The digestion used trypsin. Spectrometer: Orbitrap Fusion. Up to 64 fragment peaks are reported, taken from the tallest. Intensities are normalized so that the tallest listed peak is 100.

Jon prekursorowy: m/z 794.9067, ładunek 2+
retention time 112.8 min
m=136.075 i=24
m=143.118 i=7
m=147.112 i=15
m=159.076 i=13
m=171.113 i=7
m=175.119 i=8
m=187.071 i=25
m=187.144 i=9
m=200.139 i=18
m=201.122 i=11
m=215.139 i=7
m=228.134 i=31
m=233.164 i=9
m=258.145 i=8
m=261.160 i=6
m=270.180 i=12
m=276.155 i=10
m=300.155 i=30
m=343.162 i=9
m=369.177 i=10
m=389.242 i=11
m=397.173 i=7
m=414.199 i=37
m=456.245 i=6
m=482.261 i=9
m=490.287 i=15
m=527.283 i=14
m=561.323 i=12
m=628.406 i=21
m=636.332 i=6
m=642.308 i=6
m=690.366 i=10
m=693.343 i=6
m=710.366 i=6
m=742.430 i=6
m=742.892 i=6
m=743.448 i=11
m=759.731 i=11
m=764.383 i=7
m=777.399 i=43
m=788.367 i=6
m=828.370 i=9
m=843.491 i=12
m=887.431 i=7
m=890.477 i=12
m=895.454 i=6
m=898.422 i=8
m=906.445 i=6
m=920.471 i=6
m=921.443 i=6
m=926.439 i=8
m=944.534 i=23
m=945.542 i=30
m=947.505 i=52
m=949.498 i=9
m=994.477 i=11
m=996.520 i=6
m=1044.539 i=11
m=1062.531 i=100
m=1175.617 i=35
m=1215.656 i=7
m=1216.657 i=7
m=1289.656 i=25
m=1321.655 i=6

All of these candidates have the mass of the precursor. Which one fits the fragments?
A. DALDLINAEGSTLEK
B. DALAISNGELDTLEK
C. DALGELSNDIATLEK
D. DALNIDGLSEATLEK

Option: D; peptide: DALNIDGLSEATLEK. Count the b and y ions that match: 7 for A, 7 for B, 8 for C and 17 for D.

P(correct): 0.99
Fragment matches:
  147.112 y1
  276.155 y2
  389.242 y3
  490.287 y4
  561.323 y5
  690.366 y6
  777.399 y7
  890.477 y8
  947.505 y9
  1062.531 y10
  1175.617 y11
  1289.656 y12
  187.071 b2
  300.155 b3
  414.199 b4
  527.283 b5
  642.308 b6
  258.145 y2-18
  636.332 y12-18^2
  397.173 b4-17
  159.076 a2
  143.118 GL-28 internal
  171.113 GL internal
  187.144 TL-28 internal
  200.139 LN-28 internal
  201.122 LS internal
  215.139 TL internal
  228.134 LN internal
  343.162 NID internal
  456.245 LNID internal